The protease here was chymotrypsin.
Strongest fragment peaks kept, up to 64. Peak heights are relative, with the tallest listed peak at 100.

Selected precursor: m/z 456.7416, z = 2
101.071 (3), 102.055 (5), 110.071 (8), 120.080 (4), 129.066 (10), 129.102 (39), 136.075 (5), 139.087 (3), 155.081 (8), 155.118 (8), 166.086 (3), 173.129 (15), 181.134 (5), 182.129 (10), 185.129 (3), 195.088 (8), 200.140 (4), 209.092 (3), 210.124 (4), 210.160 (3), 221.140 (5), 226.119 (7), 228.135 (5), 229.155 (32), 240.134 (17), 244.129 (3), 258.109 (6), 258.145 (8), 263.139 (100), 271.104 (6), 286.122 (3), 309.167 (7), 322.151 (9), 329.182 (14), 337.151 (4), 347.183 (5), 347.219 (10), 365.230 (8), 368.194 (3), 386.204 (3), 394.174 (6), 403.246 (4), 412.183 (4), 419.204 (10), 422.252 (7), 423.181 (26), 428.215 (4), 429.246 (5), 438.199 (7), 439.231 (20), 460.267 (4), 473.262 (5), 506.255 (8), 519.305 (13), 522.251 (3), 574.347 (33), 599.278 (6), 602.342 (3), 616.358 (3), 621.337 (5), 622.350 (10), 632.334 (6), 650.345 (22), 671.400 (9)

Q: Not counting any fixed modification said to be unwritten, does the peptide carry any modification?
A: No, there is none to report.

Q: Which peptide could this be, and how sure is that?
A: KVHGPMPF
How sure: almost certain

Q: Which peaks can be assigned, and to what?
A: 110.071: H immonium | 120.080: F immonium | 166.086: y1 | 210.160: b2-18 | 263.139: y2 | 286.122: internal GPM | 347.219: b3-18 | 365.230: b3 | 422.252: b4 | 423.181: internal HGPM | 519.305: b5 | 622.350: a6 | 632.334: b6-18 | 650.345: b6